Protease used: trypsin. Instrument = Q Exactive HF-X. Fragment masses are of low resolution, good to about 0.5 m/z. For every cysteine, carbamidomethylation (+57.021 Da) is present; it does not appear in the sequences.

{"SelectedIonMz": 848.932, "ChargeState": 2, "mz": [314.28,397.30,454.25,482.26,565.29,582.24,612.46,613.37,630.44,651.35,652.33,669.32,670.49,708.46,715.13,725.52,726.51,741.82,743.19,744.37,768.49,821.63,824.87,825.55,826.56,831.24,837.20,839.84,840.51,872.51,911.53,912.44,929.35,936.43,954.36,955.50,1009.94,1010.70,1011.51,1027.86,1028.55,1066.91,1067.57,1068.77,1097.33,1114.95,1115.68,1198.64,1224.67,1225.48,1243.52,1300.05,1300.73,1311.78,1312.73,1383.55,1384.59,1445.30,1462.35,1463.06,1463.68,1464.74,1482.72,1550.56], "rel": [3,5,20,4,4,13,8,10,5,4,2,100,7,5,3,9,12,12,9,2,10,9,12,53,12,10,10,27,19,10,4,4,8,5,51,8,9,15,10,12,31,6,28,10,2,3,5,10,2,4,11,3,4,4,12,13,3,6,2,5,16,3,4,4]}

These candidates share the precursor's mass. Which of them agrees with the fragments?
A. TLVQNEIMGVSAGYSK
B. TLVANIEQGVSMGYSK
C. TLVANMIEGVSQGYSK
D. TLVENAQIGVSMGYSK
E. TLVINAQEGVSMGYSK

Which one? C, TLVANMIEGVSQGYSK. Matched b and y fragment ions: 13 for A, 13 for B, 24 for C, 10 for D and 11 for E.

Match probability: 0.99
Peaks accounted for:
  669.32 y6
  825.55 y8
  954.36 y9
  1028.55 b10
  1067.57 y10
  839.84 parent-H2O 2+
  454.25 y4
  1463.68 b14
  1010.70 b10-H2O
  582.24 y5
  1383.55 y13
  741.82 y14 2+
  726.51 b7-NH3
  1312.73 y12
  826.56 y8 isotope
  1243.52 b12
  768.49 y7
  1198.64 y11
  872.51 b8
  613.37 b6-NH3
  725.52 b7-H2O
  743.19 b7
  929.35 b9
  955.50 y9 isotope
  612.46 b6-H2O
  670.49 y6 isotope
  397.30 y3
  630.44 b6
  936.43 y9-H2O
  1115.68 b11
  912.44 b9-NH3
  565.29 y5-NH3
  911.53 b9-H2O
  1300.73 b13
  651.35 y6-H2O
  1482.72 y14
  482.26 b5-NH3
  1384.59 y13 isotope
  314.28 b3
  744.37 b7 isotope